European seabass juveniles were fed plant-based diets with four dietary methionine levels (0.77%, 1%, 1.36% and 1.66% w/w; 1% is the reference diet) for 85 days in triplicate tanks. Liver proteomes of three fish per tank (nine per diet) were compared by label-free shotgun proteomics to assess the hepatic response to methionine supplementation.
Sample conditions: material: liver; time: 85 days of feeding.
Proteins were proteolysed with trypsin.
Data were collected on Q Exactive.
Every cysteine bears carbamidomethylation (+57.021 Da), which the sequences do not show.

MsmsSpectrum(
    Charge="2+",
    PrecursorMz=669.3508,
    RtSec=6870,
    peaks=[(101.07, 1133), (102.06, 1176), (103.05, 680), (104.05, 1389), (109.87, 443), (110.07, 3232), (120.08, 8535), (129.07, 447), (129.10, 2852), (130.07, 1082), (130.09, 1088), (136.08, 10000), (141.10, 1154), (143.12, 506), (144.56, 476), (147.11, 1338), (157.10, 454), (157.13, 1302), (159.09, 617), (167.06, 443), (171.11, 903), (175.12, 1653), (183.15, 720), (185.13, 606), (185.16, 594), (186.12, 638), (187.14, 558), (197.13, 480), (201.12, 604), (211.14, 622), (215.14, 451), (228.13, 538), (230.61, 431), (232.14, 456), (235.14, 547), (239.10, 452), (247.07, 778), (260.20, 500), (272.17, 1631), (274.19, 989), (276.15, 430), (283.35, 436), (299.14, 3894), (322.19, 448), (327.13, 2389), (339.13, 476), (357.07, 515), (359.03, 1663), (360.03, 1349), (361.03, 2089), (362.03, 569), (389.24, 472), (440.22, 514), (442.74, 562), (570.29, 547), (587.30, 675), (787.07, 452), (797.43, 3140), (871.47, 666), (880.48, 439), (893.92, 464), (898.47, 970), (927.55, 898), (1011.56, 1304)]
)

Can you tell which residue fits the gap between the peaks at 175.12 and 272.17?
The step is 97.05; proline (P) has residue mass 97.05 and matches it.

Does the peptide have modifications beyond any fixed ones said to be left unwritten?
None to report.

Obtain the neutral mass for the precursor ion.
1336.687 Da; that is (m/z − 1.00728) times 2.

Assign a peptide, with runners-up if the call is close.
YYLTPLWEPR (0.99)

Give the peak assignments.
102.06 imm(E) | 136.08 imm(Y) | 159.09 imm(W) | 175.12 y1 | 272.17 y2 | 299.14 a2 | 327.13 b2 | 440.22 b3 | 587.30 y4 | 797.43 y6 | 898.47 y7 | 1011.56 y8

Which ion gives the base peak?
m/z 136.08 is assigned as imm(Y), that is, the immonium ion of tyrosine.

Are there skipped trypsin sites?
No missed cleavages.

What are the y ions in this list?
y1, y2, y4, y6, y7 and y8.